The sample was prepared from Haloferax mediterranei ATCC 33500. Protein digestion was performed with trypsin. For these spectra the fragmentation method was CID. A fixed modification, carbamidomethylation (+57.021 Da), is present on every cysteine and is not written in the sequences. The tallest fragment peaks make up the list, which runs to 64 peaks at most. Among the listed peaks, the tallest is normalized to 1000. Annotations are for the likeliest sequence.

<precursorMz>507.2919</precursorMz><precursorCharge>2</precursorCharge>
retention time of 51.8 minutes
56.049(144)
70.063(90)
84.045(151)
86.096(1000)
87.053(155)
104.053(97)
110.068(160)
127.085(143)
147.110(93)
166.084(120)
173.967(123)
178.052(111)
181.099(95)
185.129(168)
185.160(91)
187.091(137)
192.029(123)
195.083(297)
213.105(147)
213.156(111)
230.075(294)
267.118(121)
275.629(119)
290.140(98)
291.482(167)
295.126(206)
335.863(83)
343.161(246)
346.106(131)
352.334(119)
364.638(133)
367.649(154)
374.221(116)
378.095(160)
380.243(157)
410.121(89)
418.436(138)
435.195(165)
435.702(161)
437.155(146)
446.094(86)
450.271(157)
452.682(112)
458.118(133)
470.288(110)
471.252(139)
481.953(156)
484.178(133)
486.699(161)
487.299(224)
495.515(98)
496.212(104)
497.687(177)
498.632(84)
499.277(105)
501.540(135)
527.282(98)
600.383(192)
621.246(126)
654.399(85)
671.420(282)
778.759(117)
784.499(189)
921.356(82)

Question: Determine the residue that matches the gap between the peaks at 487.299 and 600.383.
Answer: They sit 113.084 apart, and that matches leucine or isoleucine (L/I) (residue mass 113.084).

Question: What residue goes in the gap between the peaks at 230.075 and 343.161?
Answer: Gap of 113.086 observed, consistent with residue mass 113.084 for leucine or isoleucine (L/I).

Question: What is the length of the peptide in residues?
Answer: Residue count: 9.

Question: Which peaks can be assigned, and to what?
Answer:
* 487.299 = y4+
* 600.383 = y5+ +L
* 671.420 = y6+ +A
* 784.499 = y7+ +L
* 450.271 = y8++ +D
* 230.075 = b2+ +ND
* 343.161 = b3+ +L
* 527.282 = b5+ +AL
* 654.399 = y6-NH3+
* 84.045 = immonium Q-NH3
* 86.096 = immonium L/I

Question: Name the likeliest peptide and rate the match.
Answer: NDLALQIAR
Chance of being right: 98%